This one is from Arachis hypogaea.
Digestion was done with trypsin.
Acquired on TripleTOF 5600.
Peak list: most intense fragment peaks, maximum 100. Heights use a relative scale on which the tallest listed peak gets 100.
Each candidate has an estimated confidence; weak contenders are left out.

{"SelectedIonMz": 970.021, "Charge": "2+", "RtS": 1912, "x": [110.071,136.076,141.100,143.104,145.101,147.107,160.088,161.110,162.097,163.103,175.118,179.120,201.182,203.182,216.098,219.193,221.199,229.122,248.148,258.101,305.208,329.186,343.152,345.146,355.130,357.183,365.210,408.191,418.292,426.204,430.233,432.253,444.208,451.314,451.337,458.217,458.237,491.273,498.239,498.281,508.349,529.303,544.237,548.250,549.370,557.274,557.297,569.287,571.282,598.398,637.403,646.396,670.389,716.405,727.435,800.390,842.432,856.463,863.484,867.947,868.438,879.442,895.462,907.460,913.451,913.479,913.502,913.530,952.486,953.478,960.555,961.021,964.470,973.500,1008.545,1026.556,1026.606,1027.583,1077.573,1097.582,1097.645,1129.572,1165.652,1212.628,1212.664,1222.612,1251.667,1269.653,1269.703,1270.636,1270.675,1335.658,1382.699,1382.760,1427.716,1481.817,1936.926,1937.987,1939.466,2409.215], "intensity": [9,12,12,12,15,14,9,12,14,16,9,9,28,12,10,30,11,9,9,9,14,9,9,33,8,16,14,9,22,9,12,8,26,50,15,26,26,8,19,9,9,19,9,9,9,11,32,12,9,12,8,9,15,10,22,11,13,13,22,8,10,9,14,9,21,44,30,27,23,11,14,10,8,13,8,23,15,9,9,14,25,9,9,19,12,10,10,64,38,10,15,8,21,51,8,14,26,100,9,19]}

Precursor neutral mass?
Applying (m/z − 1.00728) × 2 yields 1938.027 Da.

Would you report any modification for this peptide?
Yes: an iTRAQ 8-plex tag on K15.

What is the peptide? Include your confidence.
* ISQEVLGDALGEEFK[+304.2054] (prob. 99%)

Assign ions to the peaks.
m/z 329.19: b3
m/z 357.18: int. QEV
m/z 430.23: a4
m/z 451.31: y1
m/z 458.22: b4
m/z 529.30: a5
m/z 557.30: b5
m/z 598.40: y2
m/z 670.39: b6
m/z 727.44: y3
m/z 842.43: b8
m/z 856.46: y4
m/z 895.46: b9-H2O
m/z 913.45: b9
m/z 913.48: y14++
m/z 913.50: y5
m/z 961.02: precursor-H2O++
m/z 1008.55: b10-H2O
m/z 1026.56: b10
m/z 1097.65: y7
m/z 1212.63: b12
m/z 1212.66: y8
m/z 1251.67: y9-H2O
m/z 1269.65: y9
m/z 1382.76: y10
m/z 1481.82: y11

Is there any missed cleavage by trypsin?
Zero missed sites.

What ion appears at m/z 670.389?
The ion b6 gives the peak at m/z 670.389; it corresponds to the first 6 residues (ISQEVL), charge 1+.

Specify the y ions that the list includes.
y1, y2, y3, y4, y5, y7, y8, y9, y10, y11 and y14.

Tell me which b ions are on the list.
b3, b4, b5, b6, b8, b9, b10 and b12.